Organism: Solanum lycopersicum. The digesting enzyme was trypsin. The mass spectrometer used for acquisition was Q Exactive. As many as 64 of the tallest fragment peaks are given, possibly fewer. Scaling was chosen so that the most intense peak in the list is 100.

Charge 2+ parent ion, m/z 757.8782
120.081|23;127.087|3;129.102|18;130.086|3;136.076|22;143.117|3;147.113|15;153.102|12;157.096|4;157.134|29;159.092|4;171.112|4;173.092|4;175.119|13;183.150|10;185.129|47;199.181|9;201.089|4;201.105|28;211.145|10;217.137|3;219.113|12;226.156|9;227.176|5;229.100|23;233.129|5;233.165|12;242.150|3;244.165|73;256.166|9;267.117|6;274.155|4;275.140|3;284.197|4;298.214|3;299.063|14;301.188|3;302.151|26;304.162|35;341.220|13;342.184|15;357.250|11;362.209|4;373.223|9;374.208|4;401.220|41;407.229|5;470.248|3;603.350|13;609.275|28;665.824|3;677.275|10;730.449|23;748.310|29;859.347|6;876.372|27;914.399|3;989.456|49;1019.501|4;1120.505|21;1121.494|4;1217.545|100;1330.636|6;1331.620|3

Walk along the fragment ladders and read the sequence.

Precursor: m/z 757.8782; charge: 2+; neutral mass: 1513.742 Da.

With water plus a proton (19.018) as the starting point, the y ladder from the C-terminus reads:
y1 175.119: +156.101 = R
y2 304.162: +129.043 = E
y(n) 677.275: +373.113 = a gap (residues unknown)
y(n) 748.310: +71.035 = A
y(n) 876.372: +128.062 = Q
y(n) 989.456: +113.084 = L/I
y(n) 1120.505: +131.049 = M
y(n) 1217.545: +97.040 = P
y(n) 1330.636: +113.091 = L/I
Gap from the last y ion to MH+: 184.11 = maybe A + L/I; order not shown

The b series goes from the N-terminus, and its starting value is a proton (1.007):
b2 185.129: +184.122 = maybe A + L/I; order not shown
b3 298.214: +113.085 = L/I

So far the sequence reads {184.122}LPMLQA{373.113}ER, with masses in place of the unread parts. I and L are not distinguished.

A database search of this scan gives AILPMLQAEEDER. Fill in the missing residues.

184.122: AI, 184.121 by calculation
373.113: EED, 373.112 by calculation
Peptide mass: 1513.745 Da (calculated).

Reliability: high, 99%
Explained peaks: a2 at 157.134, internal AE-28 at 173.092, y1 at 175.119, internal LP-28 at 183.150, b2 at 185.129, internal IL-28 at 199.181, internal AE at 201.089, internal PM-28 at 201.105, internal LP at 211.145, internal IL at 227.176, internal PM at 229.100, internal LQ at 242.150, b3 at 298.214, y2 at 304.162, internal LPM at 342.184, internal PMLQ at 470.248, y10^2 at 609.275, y11^2 at 665.824, y5 at 677.275, y6 at 748.310, y7-17 at 859.347, y7 at 876.372, y8 at 989.456, y9 at 1120.505, y10 at 1217.545, y11 at 1330.636